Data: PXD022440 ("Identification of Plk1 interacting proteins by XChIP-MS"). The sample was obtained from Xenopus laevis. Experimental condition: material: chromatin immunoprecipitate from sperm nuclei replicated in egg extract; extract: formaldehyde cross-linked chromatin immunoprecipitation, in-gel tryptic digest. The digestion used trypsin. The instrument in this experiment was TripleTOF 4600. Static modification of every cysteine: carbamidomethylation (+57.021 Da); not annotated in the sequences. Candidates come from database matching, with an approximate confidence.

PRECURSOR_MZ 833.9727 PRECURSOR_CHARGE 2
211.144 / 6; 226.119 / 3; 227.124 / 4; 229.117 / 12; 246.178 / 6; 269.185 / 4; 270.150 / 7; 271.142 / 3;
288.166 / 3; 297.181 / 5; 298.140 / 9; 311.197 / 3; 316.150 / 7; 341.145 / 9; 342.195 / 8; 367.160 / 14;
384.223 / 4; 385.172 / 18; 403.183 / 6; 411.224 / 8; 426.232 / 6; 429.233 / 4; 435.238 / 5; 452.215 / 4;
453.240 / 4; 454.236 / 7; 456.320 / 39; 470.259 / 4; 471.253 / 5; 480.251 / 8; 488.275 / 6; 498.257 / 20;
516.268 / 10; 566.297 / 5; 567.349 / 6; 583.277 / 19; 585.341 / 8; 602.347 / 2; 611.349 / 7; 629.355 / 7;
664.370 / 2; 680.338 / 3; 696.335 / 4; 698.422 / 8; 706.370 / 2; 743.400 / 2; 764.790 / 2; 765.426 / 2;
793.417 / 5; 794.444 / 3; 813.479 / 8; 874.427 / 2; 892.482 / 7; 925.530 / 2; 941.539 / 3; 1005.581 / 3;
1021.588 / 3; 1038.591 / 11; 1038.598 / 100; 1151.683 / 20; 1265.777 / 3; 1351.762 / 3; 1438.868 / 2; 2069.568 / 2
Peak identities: 246.178: y2 | 456.320: y4 | 813.479: y7 | 941.539: y8 | 1038.591: y9 | 1151.683: y10 | 1351.762: y12 | 229.117: b2 | 316.150: b3 | 403.183: b4 | 516.268: b5 | 629.355: b6 | 567.349: y5-H2O | 298.140: b3-H2O | 385.172: b4-H2O | 498.257: b5-H2O | 611.349: b6-H2O | 488.275: a5 | 341.145: PQD internal | 583.277: PQDLE internal
Match: DLSSLLPQDLEPLVK
Certainty: 99%
Calculated monoisotopic mass: 1665.9189 Da; Mass error: +7.2 ppm; Backbone bonds with an ion: 9 of 14; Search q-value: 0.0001; Neutral mass: 1665.931 Da